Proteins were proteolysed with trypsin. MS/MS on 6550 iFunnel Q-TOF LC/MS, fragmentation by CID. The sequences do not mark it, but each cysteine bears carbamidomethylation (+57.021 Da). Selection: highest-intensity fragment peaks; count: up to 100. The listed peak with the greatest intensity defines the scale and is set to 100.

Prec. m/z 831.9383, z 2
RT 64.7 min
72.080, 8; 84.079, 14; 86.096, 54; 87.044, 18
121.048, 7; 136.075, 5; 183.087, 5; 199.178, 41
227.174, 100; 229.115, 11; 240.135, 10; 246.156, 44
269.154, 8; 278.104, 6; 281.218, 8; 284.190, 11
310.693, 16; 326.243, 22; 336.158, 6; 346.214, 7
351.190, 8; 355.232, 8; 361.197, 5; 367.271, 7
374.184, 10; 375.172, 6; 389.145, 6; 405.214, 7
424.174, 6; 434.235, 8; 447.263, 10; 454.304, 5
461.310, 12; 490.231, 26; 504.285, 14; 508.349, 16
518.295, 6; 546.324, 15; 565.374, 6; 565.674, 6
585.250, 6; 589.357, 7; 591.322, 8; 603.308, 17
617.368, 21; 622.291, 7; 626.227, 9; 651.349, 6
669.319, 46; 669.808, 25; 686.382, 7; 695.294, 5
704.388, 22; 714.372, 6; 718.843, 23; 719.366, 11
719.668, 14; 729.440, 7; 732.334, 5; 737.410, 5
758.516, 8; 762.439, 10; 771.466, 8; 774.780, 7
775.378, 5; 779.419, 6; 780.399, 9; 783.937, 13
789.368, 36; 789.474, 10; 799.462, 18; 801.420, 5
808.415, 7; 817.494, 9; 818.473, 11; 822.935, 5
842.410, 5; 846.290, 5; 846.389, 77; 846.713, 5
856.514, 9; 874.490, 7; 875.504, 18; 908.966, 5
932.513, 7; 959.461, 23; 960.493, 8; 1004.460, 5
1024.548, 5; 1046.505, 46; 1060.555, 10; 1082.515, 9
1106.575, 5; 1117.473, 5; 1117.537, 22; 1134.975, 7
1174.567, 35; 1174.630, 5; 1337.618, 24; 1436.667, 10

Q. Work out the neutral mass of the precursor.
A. Mass (neutral) 1661.862 Da, computed as (m/z − 1.00728) × 2.

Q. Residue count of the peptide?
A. It contains 16 residues.

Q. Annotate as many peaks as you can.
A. 246.156 -> y2, 490.231 -> y4, 603.308 -> y5, 732.334 -> y6, 789.368 -> y7, 846.389 -> y8, 959.461 -> y9, 1046.505 -> y10, 1117.537 -> y11, 1174.567 -> y12, 1337.618 -> y13, 669.319 -> y13^2+, 1436.667 -> y14, 718.843 -> y14^2+, 775.378 -> y15^2+, 227.174 -> b2, 326.243 -> b3, 546.324 -> b5, 617.368 -> b6, 704.388 -> b7, 817.494 -> b8, 874.490 -> b9, 1060.555 -> b11, 686.382 -> b7-H2O, 799.462 -> b8-H2O, 199.178 -> a2, 822.935 -> prec-H2O^2+, 72.080 -> imm V, 86.096 -> imm L/I, 136.075 -> imm Y

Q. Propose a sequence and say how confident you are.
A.
1. ILVYGASLGGEIEDAR 0.99